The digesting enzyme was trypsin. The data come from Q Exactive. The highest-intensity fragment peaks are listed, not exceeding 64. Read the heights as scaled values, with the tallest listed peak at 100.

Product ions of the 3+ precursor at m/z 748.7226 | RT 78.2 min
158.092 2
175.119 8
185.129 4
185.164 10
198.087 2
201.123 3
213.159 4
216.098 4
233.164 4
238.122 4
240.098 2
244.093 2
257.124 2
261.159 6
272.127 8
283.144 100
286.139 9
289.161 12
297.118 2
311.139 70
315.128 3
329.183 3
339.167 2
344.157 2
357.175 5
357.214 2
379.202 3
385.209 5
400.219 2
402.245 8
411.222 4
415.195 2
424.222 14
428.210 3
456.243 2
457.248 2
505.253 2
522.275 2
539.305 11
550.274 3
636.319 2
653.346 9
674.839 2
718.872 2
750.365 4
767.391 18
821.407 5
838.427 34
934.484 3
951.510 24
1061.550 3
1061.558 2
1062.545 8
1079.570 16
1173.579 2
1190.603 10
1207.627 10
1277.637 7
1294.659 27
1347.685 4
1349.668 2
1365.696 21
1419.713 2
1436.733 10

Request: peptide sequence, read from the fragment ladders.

The precursor m/z of 748.7226 at charge 3+ translates to a neutral mass of 2243.146 Da.

Stepping through the y ions from the C-terminus, beginning from water plus a proton (19.018):
y1 175.119: +156.101 = R
y2 289.161: +114.042 = N
y3 402.245: +113.084 = L/I
y4 539.305: +137.060 = H
y5 653.346: +114.041 = N
y6 767.391: +114.045 = N
y7 838.427: +71.036 = A
y8 951.510: +113.083 = L/I
y9 1079.570: +128.060 = Q
y10 1207.627: +128.057 = Q
y11 1294.659: +87.032 = S
y12 1365.696: +71.037 = A
y13 1436.733: +71.037 = A
What is left from the last y ion to MH+: 807.42 = a gap that this step does not resolve

b series, N-terminal residue first, counted from a proton (1.007):
b2 311.139: +310.132 = a mass that would fit F + Y
b3 424.222: +113.083 = L/I

From b 424.222, y 1436.733 and the neutral mass: 384.21 = a gap that this step does not resolve

Result: [gap 310.132]L[gap 384.21]AASQQLANNHLNR, incomplete where a mass is shown. Any L could be I.

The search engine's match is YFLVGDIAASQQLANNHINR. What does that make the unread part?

310.132 Da is YF, whose residues add up to 310.132.
384.21 Da is VGDI, whose residues add up to 384.201.
Whole peptide: calculated 2243.145 Da, measured 2243.146.

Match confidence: secure
Annotated peaks: {"158.092": "y1-NH3", "175.119": "y1", "185.129": "int. IA", "185.164": "int. LV-CO", "198.087": "int. SQ-H2O", "213.159": "int. LV", "216.098": "int. SQ", "233.164": "int. FL-CO", "257.124": "int. QQ", "261.159": "int. FL", "283.144": "a2", "286.139": "int. GDI", "289.161": "y2", "311.139": "b2", "344.157": "int. SQQ", "357.175": "int. GDIA", "385.209": "int. LVGD", "402.245": "y3", "415.195": "int. ASQQ", "424.222": "b3", "522.275": "y4-NH3", "539.305": "y4", "636.319": "y5-NH3", "653.346": "y5", "674.839": "y12-NH3++", "718.872": "y13++", "750.365": "y6-NH3", "767.391": "y6", "821.407": "y7-NH3", "838.427": "y7", "934.484": "y8-NH3", "951.510": "y8", "1062.545": "y9-NH3", "1079.570": "y9", "1190.603": "y10-NH3", "1207.627": "y10", "1277.637": "y11-NH3", "1294.659": "y11", "1347.685": "y12-H2O", "1365.696": "y12", "1419.713": "y13-NH3", "1436.733": "y13"}